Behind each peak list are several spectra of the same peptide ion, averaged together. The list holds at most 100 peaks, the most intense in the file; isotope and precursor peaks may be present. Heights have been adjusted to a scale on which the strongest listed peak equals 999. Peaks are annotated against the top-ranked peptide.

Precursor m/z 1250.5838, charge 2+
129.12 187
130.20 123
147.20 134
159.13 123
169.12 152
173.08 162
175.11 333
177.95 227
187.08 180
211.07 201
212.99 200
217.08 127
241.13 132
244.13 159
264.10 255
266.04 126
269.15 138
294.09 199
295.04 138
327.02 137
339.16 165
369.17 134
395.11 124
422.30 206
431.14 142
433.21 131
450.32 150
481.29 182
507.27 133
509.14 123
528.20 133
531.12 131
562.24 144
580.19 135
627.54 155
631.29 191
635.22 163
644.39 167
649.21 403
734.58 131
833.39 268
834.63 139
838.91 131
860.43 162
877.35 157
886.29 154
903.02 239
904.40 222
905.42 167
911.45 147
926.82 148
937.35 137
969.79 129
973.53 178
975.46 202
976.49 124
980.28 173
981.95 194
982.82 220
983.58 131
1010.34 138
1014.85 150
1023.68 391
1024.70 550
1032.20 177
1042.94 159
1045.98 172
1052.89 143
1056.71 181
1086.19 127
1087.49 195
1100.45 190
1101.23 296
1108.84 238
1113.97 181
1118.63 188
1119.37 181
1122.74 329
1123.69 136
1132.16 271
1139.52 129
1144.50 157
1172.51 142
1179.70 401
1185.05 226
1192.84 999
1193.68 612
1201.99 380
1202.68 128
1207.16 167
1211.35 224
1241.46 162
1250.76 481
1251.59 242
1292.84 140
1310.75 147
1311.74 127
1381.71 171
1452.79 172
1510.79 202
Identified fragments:
- 649.21: y5
- 1179.70: b13-98
- 1023.68: y20-98(2+)
- 1201.99: precursor-98(2+)
- 175.11: y1
- 833.39: y7
- 904.40: y8
- 975.46: y9
- 981.95: y19(2+)
- 631.29: y5-18
- 1119.37: b11
- 1452.79: y14
- 1381.71: y13
- 1207.16: y23(2+)
- 339.16: b4-18
- 635.22: b6
- 1241.46: precursor-18(2+)
- 1310.75: y12
- 562.24: y4
- 1172.51: b12-18
- 433.21: y3
- 1311.74: y12 iso1
- 976.49: y9 iso1
- 159.13: b2
Proposed peptide: SAPTT(ph)PIKDGAASTFAAALSEEER
ID confidence: uncertain
Alternatives: SAPT(ph)TPIKDGAASTFAAALSEEER (outside chance); S(ph)APTTPIKDGAASTFAAALSEEER (outside chance)
The fragments leave the site open.

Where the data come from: The sample is from Zea mays. For these spectra the fragmentation method was HCD. MS2 resolution: low (0.5 m/z tolerance).